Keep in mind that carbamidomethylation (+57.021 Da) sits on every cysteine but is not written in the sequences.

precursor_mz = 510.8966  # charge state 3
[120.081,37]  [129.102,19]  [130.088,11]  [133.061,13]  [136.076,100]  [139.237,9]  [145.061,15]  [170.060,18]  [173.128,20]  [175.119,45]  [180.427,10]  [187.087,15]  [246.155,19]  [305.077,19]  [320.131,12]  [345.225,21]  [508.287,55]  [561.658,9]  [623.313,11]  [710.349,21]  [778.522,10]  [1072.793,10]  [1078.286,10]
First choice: SGDEMTSLSDYVAR 99%
PTMs: none | Chemical formula: C62H99N17O26S | Cleavages seen: 7 of 13 | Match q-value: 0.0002 | Taxon: Sordaria macrospora | Residues the ladder does not order: S1-G2, D3-L8
Explained peaks:
136.08,immonium Y
145.06,b2
175.12,y1
246.16,y2
345.23,y3
508.29,y4
623.31,y5
710.35,y6

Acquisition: The analysed material came from Sordaria macrospora. Conditions of this sample: material: mycelium, biotin affinity-enriched proteins; medium: Biomalt maize medium. Proteolysis was carried out with trypsin. MS/MS acquired on Q Exactive HF. Note that fragments of known charge are reported as if singly charged.